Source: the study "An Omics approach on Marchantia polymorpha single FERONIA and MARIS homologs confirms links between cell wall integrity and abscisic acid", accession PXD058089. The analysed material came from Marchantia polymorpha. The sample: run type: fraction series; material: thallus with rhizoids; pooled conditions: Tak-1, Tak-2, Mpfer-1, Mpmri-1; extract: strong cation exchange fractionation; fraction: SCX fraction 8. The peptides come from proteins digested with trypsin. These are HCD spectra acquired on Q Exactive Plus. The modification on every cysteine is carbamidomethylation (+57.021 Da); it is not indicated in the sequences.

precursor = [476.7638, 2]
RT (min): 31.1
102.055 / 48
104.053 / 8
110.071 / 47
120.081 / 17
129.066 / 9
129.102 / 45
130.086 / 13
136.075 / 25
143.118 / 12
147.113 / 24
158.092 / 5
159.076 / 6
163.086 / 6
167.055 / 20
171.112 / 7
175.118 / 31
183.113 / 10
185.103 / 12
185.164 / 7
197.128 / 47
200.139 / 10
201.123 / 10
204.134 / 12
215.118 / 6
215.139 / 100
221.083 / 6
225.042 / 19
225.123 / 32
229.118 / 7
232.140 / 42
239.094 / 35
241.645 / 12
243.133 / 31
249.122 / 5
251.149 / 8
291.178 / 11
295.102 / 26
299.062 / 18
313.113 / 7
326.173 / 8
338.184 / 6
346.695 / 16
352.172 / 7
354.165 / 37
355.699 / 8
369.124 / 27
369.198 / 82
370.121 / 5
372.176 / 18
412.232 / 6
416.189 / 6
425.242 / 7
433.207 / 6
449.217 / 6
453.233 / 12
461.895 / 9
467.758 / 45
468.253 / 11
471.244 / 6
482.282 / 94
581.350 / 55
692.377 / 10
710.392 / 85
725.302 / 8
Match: ELEVIHGR (prob. 0.99)
Modifications: none
Calculated mass: 951.5138 Da
Explained intensity: 63%
Bonds covered: 6 of 7
Measured neutral mass: 951.513 Da
Order not shown by the fragments: E1-L2
Fragment annotation: 175.118 is y1 +R | 232.140 is y2 +G | 369.198 is y3 +H | 482.282 is y4 +I | 241.645 is y4(2+) | 581.350 is y5 +V | 291.178 is y5(2+) | 710.392 is y6 +E | 355.699 is y6(2+) | 243.133 is b2 +EL | 372.176 is b3 +E | 471.244 is b4 +V | 158.092 is y1-17 | 352.172 is y3-17 | 692.377 is y6-18 | 346.695 is y6-18(2+) | 225.123 is b2-18 | 354.165 is b3-18 | 453.233 is b4-18 | 102.055 is a1 | 215.139 is a2 | 467.758 is parent-18(2+) | 468.253 is parent-17(2+) | 201.123 is int(EV-28) | 229.118 is int(EV) | 251.149 is int(IH) | 110.071 is imm. H